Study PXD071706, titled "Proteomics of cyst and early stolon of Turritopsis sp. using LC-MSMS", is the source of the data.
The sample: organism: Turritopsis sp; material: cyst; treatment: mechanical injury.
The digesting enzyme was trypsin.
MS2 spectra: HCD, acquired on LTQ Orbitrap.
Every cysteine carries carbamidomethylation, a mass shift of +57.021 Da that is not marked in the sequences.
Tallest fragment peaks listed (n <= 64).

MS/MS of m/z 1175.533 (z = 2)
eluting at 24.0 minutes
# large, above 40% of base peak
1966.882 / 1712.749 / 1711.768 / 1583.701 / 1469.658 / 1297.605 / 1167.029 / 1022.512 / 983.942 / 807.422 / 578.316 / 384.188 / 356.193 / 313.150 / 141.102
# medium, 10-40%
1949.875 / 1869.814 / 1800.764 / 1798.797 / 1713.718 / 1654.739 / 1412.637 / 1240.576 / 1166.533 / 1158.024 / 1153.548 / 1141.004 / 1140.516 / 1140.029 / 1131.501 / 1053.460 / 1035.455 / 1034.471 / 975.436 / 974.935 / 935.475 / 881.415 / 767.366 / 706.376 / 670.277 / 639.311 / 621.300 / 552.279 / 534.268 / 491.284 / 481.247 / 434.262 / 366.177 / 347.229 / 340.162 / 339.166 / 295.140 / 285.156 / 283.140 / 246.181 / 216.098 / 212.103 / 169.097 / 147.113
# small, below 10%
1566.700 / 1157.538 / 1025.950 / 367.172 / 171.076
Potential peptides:
1. APNTPASGANGDGSMSQTQSGSTVK - confident, 99%
Modifications: none; Elemental formula: C92H152N30O40S; Intensity explained: 86%; Cleavages seen: 24 of 24
Matched peaks:
| m/z | ion |
|---|---|
| 141.10 | a2 |
| 147.11 | y1 |
| 169.10 | b2 |
| 212.10 | int(PN) |
| 216.10 | int(NT) |
| 246.18 | y2 |
| 283.14 | b3 |
| 295.14 | int(PNT-H2O) |
| 313.15 | int(PNT) |
| 347.23 | y3 |
| 356.19 | a4 |
| 366.18 | b4-H2O |
| 384.19 | b4 |
| 434.26 | y4 |
| 481.25 | b5 |
| 491.28 | y5 |
| 534.27 | b6-H2O |
| 552.28 | b6 |
| 578.32 | y6 |
| 621.30 | b7-H2O |
| 639.31 | b7 |
| 706.38 | y7 |
| 767.37 | b9 |
| 807.42 | y8 |
| 881.42 | b10 |
| 935.48 | y9 |
| 974.94 | y21-H2O^2 |
| 975.44 | y21-NH3^2 |
| 983.94 | y21^2 |
| 1022.51 | y10 |
| 1025.95 | y22-NH3^2 |
| 1034.47 | y22^2 |
| 1035.46 | b12-H2O |
| 1053.46 | b12 |
| 1131.50 | y24-NH3^2 |
| 1140.03 | y24^2 |
| 1153.55 | y11 |
| 1166.53 | parent-H2O^2 |
| 1167.03 | parent-NH3^2 |
| 1240.58 | y12 |
| 1297.61 | y13 |
| 1412.64 | y14 |
| 1469.66 | y15 |
| 1583.70 | y16 |
| 1654.74 | y17 |
| 1711.77 | y18 |
| 1798.80 | y19 |
| 1869.81 | y20 |
| 1949.88 | y21-NH3 |
| 1966.88 | y21 |